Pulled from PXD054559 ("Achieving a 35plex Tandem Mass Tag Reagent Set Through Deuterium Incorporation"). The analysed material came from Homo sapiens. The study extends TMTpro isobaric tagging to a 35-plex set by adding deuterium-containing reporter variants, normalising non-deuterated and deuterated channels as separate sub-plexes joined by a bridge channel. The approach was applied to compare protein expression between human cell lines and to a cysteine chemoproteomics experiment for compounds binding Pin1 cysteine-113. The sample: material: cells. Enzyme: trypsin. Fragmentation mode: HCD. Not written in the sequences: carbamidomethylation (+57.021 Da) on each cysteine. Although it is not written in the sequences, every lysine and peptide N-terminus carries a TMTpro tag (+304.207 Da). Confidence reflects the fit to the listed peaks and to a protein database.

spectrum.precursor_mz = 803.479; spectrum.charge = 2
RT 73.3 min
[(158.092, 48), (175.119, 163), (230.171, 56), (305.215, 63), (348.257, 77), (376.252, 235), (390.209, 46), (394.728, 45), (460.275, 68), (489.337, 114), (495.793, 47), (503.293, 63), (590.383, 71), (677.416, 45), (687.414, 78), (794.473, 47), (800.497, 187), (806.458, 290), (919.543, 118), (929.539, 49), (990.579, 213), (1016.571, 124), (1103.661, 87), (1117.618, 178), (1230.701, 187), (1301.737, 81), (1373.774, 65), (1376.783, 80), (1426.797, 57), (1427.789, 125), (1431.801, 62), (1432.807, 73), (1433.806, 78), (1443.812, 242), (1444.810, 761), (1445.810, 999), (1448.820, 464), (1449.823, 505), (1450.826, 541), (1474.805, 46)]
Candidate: ALTSEIALLQSR
Probability correct: 99%
Molecular formula: C64[13C]7H125N17[15N]2O22
Calculated mass: 1604.9422 Da
Backbone bonds with an ion: 10 of 11
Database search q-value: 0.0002
Protein: Dolichyl-diphosphooligosaccharide--protein glycosyltransferase subunit 1 (RPN1, P04843)
Protein positions: 525-536
Protein's organism: Homo sapiens
Residues whose order the peaks leave open: Q10-S11
Interpreted peaks: y1-NH3 = 158.09 | y1 = 175.12 | tag ion = 305.22 | a1 = 348.26 | b1 = 376.25 | y3 = 390.21 | b2 = 489.34 | y4 = 503.29 | b3 = 590.38 | b4 = 677.42 | y6 = 687.41 | precursor-H2O^2+ = 794.47 | y7 = 800.50 | b5 = 806.46 | b6 = 919.54 | y8 = 929.54 | b7 = 990.58 | y9 = 1016.57 | b8 = 1103.66 | y10 = 1117.62 | y11 = 1230.70